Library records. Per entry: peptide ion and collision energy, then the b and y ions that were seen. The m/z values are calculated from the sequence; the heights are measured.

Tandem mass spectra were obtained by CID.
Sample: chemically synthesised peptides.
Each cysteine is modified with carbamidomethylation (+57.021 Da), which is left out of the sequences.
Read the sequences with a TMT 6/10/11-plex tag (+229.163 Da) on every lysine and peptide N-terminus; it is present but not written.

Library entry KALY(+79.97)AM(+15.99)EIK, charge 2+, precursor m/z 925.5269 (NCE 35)
376.276/74 y1,
489.360/60 y2,
540.256/2 y6++,
543.312/2 b5++,
587.428/100 b1,
618.402/17 y3,
658.465/42 b2,
681.351/9 b7++,
737.893/16 b8++,
765.438/13 y4,
771.549/22 b3,
836.475/25 y5,
1014.579/17 b4,
1079.505/17 y6,
1085.616/13 b5,
1192.589/25 y7,
1232.651/7 b6,
1263.626/62 y8,
1361.694/35 b7,
1474.778/60 b8

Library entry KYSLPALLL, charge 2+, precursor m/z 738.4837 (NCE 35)
475.807/9 b4++,
524.334/2 b5++,
526.360/5 y5,
559.852/38 b6++,
587.428/1 b1,
616.394/100 b7++,
672.936/83 b8++,
837.523/2 b3,
950.608/15 b4,
1118.697/2 b6,
1231.781/2 b7

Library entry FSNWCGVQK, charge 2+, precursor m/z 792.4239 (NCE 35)
330.716/3 y4++,
376.276/53 y1,
377.239/43 b1,
464.271/27 b2,
503.771/8 y6++,
504.334/70 y2,
578.314/63 b3,
603.403/16 y3,
660.424/88 y4,
764.393/61 b4,
820.455/98 y5,
924.424/50 b5,
981.445/38 b6,
1006.534/74 y6,
1080.513/73 b7,
1120.577/47 y7,
1207.609/100 y8,
1208.572/76 b8